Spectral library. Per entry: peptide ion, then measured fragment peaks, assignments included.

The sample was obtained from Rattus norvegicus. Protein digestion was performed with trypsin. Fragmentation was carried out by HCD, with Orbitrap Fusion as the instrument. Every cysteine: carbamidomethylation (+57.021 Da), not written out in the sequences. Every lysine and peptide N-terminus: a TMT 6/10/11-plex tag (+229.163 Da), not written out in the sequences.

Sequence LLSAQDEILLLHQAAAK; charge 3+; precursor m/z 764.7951
120.08 5
136.08 4
155.09 8
176.16 2
188.16 3
199.18 4 internal IL-CO
200.10 3 internal AQ
223.16 4 internal LH-CO
227.17 3 internal IL
230.17 48 whole tag
234.12 3
244.09 4 internal QD
245.08 10 internal DE
248.18 7
249.10 6
251.15 11 internal LH
266.12 14 internal HQ
298.70 7
302.12 2
315.13 3 internal AQD
315.26 11 a1
319.15 4
337.16 5 internal HQA
343.25 22 b1
344.21 3
350.22 2
356.11 3
364.23 4 internal LLH
371.74 5
376.28 31 y1
379.21 4 internal LHQ
410.24 9
427.76 9 y6++
429.25 10
447.31 28 y2
456.34 22 b2
493.77 15
518.35 34 y3
525.36 6 b3-H2O
543.37 23 b3
550.31 9
586.41 3 a4
589.39 61 y4
596.40 4 b4-H2O
614.41 21 b4
618.33 4
631.43 3
699.43 6
700.42 15 y5-NH3
714.47 3 a5
717.45 35 y5
742.47 25 b5
819.47 3
854.50 24 y6
857.49 45 b6
958.54 10 a7
967.59 8 y7
986.54 100 b7
1071.62 7 a8
1080.67 4 y8
1099.62 47 b8
1212.70 28 b9
1325.79 11 b10
1438.87 2 b11
Reliability: 99%